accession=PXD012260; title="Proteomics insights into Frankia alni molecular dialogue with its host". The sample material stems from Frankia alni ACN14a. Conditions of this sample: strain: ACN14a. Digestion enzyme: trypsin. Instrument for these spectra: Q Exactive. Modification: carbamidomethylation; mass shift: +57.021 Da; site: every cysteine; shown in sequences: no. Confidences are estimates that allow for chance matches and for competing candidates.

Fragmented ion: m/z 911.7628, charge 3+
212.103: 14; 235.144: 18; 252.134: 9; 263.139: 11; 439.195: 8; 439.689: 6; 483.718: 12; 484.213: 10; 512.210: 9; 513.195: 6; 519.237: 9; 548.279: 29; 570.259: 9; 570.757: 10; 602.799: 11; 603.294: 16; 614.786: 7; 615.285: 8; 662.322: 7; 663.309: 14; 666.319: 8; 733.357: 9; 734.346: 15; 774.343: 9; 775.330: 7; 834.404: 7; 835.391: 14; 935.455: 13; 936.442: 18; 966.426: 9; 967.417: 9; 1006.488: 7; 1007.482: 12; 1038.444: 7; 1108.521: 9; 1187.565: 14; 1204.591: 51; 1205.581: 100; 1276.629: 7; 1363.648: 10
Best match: YVPNGDQPGGTAAAASAPTATTAN(deam)GSATGR 90%
Matched intensity: 59%; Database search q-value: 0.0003; Source protein: Uncharacterized protein (FRAAL1164, Q0RRJ2); Protein positions: 74-103; Protein's organism: Frankia alni; Measured neutral mass: 2732.267 Da
Fragment annotation:
212.103 int. PN
235.144 a2
263.139 b2
512.210 int. PNGDQ
548.279 y6
603.294 y13++
663.309 y7
734.346 y8
774.343 b7
835.391 y9
936.442 y10
967.417 b10-H2O
1007.482 y11
1108.521 y12
1187.565 y27++
1205.581 y13
1276.629 y14
1363.648 y15